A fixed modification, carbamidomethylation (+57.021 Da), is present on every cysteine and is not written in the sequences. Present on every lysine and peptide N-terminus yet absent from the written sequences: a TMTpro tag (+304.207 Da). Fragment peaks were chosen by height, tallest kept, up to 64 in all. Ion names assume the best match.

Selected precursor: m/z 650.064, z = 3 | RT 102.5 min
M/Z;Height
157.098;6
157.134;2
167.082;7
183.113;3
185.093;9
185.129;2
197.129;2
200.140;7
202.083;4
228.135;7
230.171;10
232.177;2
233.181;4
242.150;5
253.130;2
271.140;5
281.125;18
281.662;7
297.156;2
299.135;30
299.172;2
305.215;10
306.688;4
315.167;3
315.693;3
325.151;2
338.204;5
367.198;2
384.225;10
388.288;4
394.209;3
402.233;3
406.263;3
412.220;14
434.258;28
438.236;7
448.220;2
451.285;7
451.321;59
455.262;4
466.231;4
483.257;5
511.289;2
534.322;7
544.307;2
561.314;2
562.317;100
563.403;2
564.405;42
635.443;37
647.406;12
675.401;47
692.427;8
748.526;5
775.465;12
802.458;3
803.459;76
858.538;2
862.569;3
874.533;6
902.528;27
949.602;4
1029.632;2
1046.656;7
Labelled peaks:
451.321	y1+ +K
564.405	y2+ +L
635.443	y3+ +A
748.526	y4+ +L
862.569	y5+ +N
949.602	y6+ +S
1046.656	y7+ +P
434.258	b1+ +E
562.317	b2+ +Q
675.401	b3+ +I
803.459	b4+ +Q
902.528	b5+ +V
1029.632	y7-NH3+
544.307	b2-H2O+
406.263	a1+
534.322	a2+
647.406	a3+
775.465	a4+
874.533	a5+
157.098	internal PS-CO
157.134	internal LA-CO
167.082	internal PS-H2O
185.093	internal PS
185.129	internal LA
197.129	internal VP
200.140	internal QV-CO
202.083	internal SN
228.135	internal QV
242.150	internal QI
281.125	internal PSN-H2O
297.156	internal SNL-H2O
299.135	internal PSN
299.172	internal NLA
315.167	internal SNL
412.220	internal QVPS
483.257	internal PSNLA
305.215	cleaved tag
Ranked matches: {"EQIQVPSNLALK": "near certain, 99%"}
Molecular formula: C75[13C]14H152N18[15N]4O25
Matched intensity: 85%
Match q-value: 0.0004

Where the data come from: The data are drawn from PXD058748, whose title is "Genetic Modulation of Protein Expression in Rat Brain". Sample organism: Rattus norvegicus. Sample conditions: material: whole brain. Protein cleavage by trypsin. Peptides were fragmented with HCD and the spectra were recorded on Orbitrap Fusion.